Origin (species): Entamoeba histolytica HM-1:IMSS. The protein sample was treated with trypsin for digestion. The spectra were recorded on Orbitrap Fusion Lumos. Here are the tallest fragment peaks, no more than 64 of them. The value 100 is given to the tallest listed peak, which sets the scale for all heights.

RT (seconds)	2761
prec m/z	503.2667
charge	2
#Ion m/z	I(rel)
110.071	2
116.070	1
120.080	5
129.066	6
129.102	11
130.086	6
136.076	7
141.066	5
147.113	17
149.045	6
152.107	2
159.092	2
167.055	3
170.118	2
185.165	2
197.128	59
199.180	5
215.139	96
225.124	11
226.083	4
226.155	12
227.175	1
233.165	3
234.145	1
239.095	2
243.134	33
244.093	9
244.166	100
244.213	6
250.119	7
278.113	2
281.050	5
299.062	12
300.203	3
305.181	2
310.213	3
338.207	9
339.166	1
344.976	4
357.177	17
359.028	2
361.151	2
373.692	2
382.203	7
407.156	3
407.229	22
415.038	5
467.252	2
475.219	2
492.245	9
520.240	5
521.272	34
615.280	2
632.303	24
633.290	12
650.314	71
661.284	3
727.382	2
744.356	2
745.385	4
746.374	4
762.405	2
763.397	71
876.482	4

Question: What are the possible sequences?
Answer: ELLENYPK (very strong, 99%)

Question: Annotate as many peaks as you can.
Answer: y1 (147.113), y2 (244.166), y3 (407.229), y4 (521.272), y5 (650.314), y6 (763.397), y6(2+) (382.203), y7 (876.482), b2 (243.134), y1-18 (129.102), y1-17 (130.086), y2-18 (226.155), y5-18 (632.303), y5-17 (633.290), y6-18 (745.385), y6-17 (746.374), y6-17(2+) (373.692), b2-18 (225.124), b3-18 (338.207), b4-18 (467.252), b6-18 (744.356), a2 (215.139), internal LL-28 (199.180), internal EN-18 (226.083), internal LL (227.175), internal EN (244.093), internal NY-28 (250.119), internal NY (278.113), internal LEN-18 (339.166), internal LEN (357.177), internal ENY (407.156), internal LENY (520.240), Imm-Y (136.076)